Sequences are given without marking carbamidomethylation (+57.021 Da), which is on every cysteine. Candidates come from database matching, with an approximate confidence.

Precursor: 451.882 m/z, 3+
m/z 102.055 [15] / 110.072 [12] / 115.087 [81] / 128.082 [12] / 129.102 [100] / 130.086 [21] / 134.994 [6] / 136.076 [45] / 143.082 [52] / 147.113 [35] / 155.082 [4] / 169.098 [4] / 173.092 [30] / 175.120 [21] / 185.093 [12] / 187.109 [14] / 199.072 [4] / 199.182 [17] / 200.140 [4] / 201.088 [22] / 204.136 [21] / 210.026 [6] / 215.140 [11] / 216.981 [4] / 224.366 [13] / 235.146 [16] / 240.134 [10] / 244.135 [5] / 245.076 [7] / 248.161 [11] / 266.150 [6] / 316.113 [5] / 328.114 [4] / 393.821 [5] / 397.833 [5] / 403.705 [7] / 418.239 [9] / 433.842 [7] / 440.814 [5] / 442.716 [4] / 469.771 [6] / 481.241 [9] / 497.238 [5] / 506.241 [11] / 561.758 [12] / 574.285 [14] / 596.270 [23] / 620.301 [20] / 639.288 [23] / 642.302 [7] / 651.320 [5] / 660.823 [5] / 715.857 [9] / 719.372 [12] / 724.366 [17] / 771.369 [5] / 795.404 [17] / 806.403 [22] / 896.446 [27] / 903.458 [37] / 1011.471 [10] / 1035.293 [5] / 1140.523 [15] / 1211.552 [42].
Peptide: AAAEDTAKDNYGK
How sure: firm, 99%
Competing matches: none found
Formula: C56H88N16O23
Explained intensity: 63%
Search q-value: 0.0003
From protein: Aspartate--tRNA ligase, cytoplasmic (DPS1, P04802)
Protein positions: 65-77
Organism: Saccharomyces cerevisiae
Neutral mass: 1352.624 Da
Assigned peaks:
  147.113 y1
  204.136 y2
  481.241 y4
  596.270 y5
  724.366 y6
  795.404 y7
  896.446 y8
  1011.471 y9
  506.241 y9^2
  1140.523 y10
  1211.552 y11
  143.082 b2
  129.102 y1-H2O
  130.086 y1-NH3
  187.109 y2-NH3
  497.238 y9-H2O^2
  561.758 y10-H2O^2
  115.087 a2
  155.082 internal TA-H2O
  173.092 internal TA
  200.140 internal AK
  201.088 internal AE
  245.076 internal ED
  316.113 internal AED
  102.055 imm. E
  136.076 imm. Y

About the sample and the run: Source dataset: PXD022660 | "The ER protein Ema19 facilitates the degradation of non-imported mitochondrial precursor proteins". The study's record names Chlamydomonas reinhardtii and Saccharomyces cerevisiae. Sample details: material: cell lysate; medium: full medium with 2% glucose; extract: GFP-Trap co-immunoprecipitation, on-bead tryptic digest. enzyme=trypsin. The experiment used Q Exactive HF as its mass spectrometer. Charge deconvolution was applied to those fragments whose charge was readable.